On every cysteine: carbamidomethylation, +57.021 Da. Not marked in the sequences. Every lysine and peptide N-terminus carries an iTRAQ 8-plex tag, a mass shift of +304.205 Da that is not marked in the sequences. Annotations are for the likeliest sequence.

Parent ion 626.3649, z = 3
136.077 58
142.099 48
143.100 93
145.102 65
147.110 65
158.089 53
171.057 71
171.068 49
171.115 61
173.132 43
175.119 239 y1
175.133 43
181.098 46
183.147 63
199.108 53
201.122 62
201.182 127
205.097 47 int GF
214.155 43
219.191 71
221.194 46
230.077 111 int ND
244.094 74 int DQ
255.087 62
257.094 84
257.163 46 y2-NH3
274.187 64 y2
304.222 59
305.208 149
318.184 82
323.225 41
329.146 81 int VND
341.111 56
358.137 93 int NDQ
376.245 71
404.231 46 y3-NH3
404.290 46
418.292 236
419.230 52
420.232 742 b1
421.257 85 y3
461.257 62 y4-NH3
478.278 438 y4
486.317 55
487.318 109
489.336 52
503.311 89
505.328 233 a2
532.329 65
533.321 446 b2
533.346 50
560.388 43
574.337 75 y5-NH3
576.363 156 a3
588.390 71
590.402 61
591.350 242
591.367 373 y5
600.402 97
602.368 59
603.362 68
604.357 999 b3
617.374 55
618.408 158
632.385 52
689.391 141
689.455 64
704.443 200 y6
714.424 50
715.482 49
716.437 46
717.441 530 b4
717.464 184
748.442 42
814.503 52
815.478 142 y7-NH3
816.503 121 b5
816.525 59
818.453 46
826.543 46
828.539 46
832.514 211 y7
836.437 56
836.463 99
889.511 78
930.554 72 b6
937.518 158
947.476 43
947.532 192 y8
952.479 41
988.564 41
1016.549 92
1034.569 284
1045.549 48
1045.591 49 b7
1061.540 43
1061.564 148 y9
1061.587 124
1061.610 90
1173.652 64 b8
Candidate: DLALVNDQLLGFVR (99%)
Mods: only the fixed ones
Explained intensity: 53%
Cleavages seen: 13 of 13
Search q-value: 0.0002
From protein: Sister chromatid cohesion protein PDS5 homolog A (Pds5a, Q6A026)
Position in protein: 390-403
Protein's organism: Mus musculus
Precursor neutral mass: 1876.073 Da

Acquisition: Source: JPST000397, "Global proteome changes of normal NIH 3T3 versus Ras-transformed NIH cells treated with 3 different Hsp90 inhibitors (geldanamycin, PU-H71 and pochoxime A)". Organism: Mus musculus. Experimental condition: material: cultured fibroblast cells; time: 24 h treatment; medium: DMEM with 10% fetal bovine serum; mixed in run: normal NIH-3T3 and Ras-transformed NIH-3T3 cells treated with vehicle (DMSO), geldanamycin, PU-H71 or pochoxime A. For digestion, trypsin was used. Tandem mass spectra were obtained on TripleTOF 5600.